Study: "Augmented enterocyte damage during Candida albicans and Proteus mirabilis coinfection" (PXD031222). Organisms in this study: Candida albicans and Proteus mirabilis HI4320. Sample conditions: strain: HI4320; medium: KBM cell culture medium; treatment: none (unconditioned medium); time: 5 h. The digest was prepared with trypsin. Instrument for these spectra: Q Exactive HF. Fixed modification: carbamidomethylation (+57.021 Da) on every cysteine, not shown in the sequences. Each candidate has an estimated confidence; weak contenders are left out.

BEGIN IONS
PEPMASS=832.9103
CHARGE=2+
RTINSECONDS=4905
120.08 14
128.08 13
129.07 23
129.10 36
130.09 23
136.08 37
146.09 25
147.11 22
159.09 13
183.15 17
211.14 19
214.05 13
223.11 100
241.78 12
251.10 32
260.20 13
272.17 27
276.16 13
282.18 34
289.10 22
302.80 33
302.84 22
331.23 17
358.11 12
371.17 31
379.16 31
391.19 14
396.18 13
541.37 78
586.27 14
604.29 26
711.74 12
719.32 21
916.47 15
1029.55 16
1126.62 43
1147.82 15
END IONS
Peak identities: y1 +K 147.11; y2 +L 260.20; y3 +A 331.23; y5 +PL 541.37; y10 1126.62; b2 +SY 251.10; b3 +Q 379.16; y1-H2O 129.10; y1-NH3 130.09; a2 223.11; internal PL-CO 183.15; internal PL 211.14; internal PLA 282.18; internal QC 289.10; internal CPL 371.17; imm(Y) 136.08
Assignment: SYQCPLCSQPLALK
ID confidence: 99%
Runners-up: none found
Mods: only the fixed ones
Calculated monoisotopic mass: 1663.8062 Da
Error: -0.1 ppm
Explained intensity: 60%
Bonds covered: 7 of 13
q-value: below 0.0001
Observed mass: 1663.806 Da